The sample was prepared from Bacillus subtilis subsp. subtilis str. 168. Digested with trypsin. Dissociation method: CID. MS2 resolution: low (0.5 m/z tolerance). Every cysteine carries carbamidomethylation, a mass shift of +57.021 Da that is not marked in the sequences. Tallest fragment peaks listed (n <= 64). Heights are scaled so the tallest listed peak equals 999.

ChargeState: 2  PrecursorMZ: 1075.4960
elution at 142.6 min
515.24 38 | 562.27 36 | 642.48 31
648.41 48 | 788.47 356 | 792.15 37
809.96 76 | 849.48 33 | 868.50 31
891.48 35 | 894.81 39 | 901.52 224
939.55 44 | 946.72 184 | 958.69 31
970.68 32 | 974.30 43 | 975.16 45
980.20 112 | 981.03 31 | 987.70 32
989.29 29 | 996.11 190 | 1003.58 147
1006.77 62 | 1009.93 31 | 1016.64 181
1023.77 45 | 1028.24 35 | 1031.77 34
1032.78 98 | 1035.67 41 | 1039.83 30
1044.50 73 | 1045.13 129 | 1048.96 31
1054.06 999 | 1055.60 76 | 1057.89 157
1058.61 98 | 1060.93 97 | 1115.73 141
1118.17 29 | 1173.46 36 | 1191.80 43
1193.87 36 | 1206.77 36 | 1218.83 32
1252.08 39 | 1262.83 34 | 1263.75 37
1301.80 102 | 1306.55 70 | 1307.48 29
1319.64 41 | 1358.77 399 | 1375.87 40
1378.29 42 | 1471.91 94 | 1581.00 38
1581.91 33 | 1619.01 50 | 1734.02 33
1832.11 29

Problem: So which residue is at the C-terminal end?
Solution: Lysine, K.

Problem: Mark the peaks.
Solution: 562.27 (y4) | 788.47 (y6) | 901.52 (y7) | 1016.64 (y8) | 1115.73 (y9) | 1301.80 (y10) | 1358.77 (y11) | 1471.91 (y12) | 1619.01 (y13) | 1734.02 (y14) | 975.16 (y17++) | 1003.58 (y18++) | 849.48 (b9) | 1035.67 (b10)

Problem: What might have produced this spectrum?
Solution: (+43.01)-TGAGSDFLGWVDLPEHYDK (prob. 0.85)

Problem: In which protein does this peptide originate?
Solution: Glucose-6-phosphate isomerase (pgi, P80860), residues 38 to 56.

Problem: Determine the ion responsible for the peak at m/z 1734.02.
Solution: The peak at m/z 1734.02 is the ion y14, which here means the last 14 residues (DFLGWVDLPEHYDK), charge 1+.

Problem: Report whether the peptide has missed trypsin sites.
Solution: It has none.

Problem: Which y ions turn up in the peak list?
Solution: y4, y6, y7, y8, y9, y10, y11, y12, y13, y14, y17 and y18.